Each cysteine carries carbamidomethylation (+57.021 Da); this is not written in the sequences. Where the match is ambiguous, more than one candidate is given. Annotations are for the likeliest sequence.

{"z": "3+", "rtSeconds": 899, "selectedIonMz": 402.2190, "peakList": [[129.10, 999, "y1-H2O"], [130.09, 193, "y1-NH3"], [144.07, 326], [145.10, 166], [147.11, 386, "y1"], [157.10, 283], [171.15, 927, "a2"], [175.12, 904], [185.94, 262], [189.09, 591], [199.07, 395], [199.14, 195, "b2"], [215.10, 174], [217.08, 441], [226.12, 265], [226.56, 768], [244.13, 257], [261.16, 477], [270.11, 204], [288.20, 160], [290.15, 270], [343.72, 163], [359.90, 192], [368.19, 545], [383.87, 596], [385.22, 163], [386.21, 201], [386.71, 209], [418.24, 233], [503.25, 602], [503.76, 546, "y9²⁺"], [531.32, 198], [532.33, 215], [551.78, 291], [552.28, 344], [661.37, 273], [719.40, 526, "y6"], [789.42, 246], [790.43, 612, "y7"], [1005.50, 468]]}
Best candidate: VVDTASEDKLK, probability 90%
Calculated mass: 1203.6347 Da
Precursor mass error: +0.4 ppm
Matched intensity: 29%
Cleavages seen: 4 of 10
Neutral mass: 1203.635 Da
Stretches of unproven order: D3-T4, S6-L10

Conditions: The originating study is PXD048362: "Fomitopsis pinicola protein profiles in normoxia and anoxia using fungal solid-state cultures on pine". organism=Fomitopsis pinicola. Proteolysis was carried out with trypsin. Measured on Orbitrap Exploris 480.